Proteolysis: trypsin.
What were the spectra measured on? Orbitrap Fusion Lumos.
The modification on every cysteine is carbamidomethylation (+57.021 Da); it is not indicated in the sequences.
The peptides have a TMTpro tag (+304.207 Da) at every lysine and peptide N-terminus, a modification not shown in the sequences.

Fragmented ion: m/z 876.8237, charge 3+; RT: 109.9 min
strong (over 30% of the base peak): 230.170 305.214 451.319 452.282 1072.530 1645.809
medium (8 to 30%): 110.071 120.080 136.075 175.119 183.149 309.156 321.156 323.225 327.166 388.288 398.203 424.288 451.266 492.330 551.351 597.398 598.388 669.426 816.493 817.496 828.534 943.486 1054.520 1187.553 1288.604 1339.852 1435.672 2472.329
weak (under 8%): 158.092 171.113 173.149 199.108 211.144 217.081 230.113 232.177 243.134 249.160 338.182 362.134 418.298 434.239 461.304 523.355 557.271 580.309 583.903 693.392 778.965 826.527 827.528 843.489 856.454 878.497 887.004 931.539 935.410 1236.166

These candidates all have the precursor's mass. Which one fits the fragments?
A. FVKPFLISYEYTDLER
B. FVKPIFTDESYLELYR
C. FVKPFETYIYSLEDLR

Candidate B. Matched b and y fragment ions: 6 for A, 19 for B and 5 for C.

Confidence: 99%
Labelled peaks:
1645.809 y13
1072.530 y8
305.214 whole tag
452.282 b1
136.075 Imm-Y
1435.672 y11
175.119 y1
492.330 b3++
943.486 y7
120.080 Imm-F
551.351 b2
1288.604 y10
451.266 y3
424.288 a1
597.398 b5++
1187.553 y9
1054.520 y8-H2O
183.149 internal PI-CO
321.156 y2-NH3
338.182 y2
887.004 b10++
243.134 internal LE
158.092 y1-NH3
211.144 internal PI
523.355 a2
434.239 y3-NH3
580.309 y4
778.965 b8++
693.392 y5
217.081 internal TD
878.497 b10-NH3++
856.454 y6
843.489 b9++